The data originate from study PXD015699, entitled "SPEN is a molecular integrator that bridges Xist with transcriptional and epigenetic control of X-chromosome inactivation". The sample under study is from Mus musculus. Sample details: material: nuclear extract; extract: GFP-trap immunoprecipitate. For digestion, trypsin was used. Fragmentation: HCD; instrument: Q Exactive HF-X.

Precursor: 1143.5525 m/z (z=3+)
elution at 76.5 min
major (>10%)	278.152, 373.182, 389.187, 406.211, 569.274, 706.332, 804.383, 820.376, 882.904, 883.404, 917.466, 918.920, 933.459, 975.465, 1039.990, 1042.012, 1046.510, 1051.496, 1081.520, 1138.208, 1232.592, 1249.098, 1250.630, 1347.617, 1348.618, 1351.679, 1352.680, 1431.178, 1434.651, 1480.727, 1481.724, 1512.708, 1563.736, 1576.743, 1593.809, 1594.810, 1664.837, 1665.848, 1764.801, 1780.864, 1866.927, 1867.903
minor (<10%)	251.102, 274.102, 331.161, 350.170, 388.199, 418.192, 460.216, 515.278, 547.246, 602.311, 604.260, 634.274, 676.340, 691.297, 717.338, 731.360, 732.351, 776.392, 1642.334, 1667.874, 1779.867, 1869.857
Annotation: int SDA = 274.102 | y2 = 278.152 | int DSK = 331.161 | b3 = 373.182 | y3-H2O = 388.199 | y3-NH3 = 389.187 | y3 = 406.211 | int DSKS = 418.192 | b4 = 460.216 | b5 = 547.246 | y4 = 569.274 | b6 = 634.274 | y11²⁺ = 676.340 | b7 = 691.297 | y5 = 706.332 | y12-NH3²⁺ = 732.351 | a8 = 776.392 | b8 = 804.383 | y6 = 820.376 | b16²⁺ = 882.904 | b16²⁺ isotope = 883.404 | b9 = 917.466 | y7 = 933.459 | b10 = 1046.510 | b11 = 1232.592 | y10 = 1250.630 | b12 = 1347.617 | b12 isotope = 1348.618 | y11 = 1351.679 | y11 isotope = 1352.680 | b13 = 1434.651 | y12 = 1480.727 | y12 isotope = 1481.724 | y13 = 1593.809 | y13 isotope = 1594.810 | y14 = 1664.837 | y14 isotope = 1665.848 | b16 = 1764.801 | y15 = 1779.867 | y15 isotope = 1780.864
Candidate: SERSSSGLLEWDSKSDALETLGFLNHYQMK, 0.99
Molecular formula: C149H230N40O51S
Calculated monoisotopic mass: 3427.6354 Da
Error: +0.1 ppm
Matched intensity: 70%
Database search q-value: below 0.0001
Protein: Heterogeneous nuclear ribonucleoprotein L (Hnrnpl, Q8R081)
Location: 536-565
Species: Mus musculus
Measured neutral mass: 3427.636 Da